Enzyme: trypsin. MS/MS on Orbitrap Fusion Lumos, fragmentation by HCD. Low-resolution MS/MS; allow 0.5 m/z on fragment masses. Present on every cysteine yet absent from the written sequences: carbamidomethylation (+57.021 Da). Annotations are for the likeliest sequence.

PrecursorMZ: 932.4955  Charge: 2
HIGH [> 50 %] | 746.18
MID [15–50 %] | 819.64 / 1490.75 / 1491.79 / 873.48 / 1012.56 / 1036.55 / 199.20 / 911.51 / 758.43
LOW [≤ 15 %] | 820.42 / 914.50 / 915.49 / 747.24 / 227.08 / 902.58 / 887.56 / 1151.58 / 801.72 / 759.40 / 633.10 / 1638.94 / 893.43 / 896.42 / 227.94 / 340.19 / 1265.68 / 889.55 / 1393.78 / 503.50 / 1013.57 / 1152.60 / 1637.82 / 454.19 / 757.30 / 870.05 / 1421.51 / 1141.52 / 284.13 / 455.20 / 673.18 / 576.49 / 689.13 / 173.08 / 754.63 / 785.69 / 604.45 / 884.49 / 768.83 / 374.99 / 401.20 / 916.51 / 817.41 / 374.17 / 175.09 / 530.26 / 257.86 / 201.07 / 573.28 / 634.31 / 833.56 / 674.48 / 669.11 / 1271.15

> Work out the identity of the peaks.
y1+ (175.09); a2+ (199.20); b2+ (227.08); b3+ (374.17); y9++ (576.49); y10++ (633.10); y12++ (746.18); y6+ (758.43); y13++ (819.64); y7+ (873.48); y8+ (1036.55); y9+ (1151.58); y9+ iso1 (1152.60); y11+ (1393.78); y12+ (1490.75); y12+ iso1 (1491.79); y13+ (1637.82); y13+ iso1 (1638.94)

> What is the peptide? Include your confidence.
#1 LIFPEIDYDKVEQVR	near certain